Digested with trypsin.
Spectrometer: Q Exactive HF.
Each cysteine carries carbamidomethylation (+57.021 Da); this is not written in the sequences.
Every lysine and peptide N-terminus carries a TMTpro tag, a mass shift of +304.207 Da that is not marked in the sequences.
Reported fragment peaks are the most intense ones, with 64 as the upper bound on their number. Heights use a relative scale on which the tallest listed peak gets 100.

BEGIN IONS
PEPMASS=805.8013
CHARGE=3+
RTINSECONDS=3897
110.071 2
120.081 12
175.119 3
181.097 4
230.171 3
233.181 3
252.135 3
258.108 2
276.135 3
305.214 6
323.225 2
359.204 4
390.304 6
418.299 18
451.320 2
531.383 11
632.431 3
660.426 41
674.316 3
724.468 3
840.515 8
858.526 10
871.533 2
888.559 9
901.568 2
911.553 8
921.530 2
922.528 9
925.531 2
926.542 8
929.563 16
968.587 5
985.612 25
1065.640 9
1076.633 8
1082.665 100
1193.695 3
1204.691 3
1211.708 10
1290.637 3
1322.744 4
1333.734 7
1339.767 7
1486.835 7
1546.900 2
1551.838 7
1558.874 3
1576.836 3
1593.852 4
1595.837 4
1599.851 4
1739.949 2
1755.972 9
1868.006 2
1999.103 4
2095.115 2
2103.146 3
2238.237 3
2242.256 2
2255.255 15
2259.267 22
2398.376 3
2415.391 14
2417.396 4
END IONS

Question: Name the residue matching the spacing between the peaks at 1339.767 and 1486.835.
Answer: gap=147.068; residue=phenylalanine (F); residue mass=147.068

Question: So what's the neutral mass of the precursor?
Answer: Mass (neutral) 2414.382 Da, computed as (m/z − 1.00728) × 3.

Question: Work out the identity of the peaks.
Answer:
175.12  y1
359.20  y3
888.56  y5
985.61  y6
1082.67  y7
1211.71  y8
1339.77  y9
1486.84  y10
1755.97  y13
418.30  b1
531.38  b2
660.43  b3
858.53  b5
929.56  b6
1076.63  b7
1204.69  b8
1333.73  b9
871.53  y5-17
968.59  y6-17
1065.64  y7-17
1193.70  y8-18
1322.74  y9-17
840.52  b5-18
911.55  b6-18
390.30  a1
632.43  a3
901.57  a6
2415.39  parent
258.11  internal-QE
276.14  internal-FQ
674.32  internal-PTAFQE
724.47  internal-PPPK
120.08  F immonium
305.21  tag ion

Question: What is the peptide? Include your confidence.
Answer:
1. ILEPTAFQEPPPKPSR	high, 99%

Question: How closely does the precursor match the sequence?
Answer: Using the theoretical m/z of 805.8012, one obtains an error of +0.1 ppm.

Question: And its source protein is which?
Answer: Protein-tyrosine kinase 2-beta (Ptk2b, P70600), residues 704 to 719.

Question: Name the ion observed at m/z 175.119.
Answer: The peak at m/z 175.119 belongs to y1, i.e. the last residue (R), charge 1+.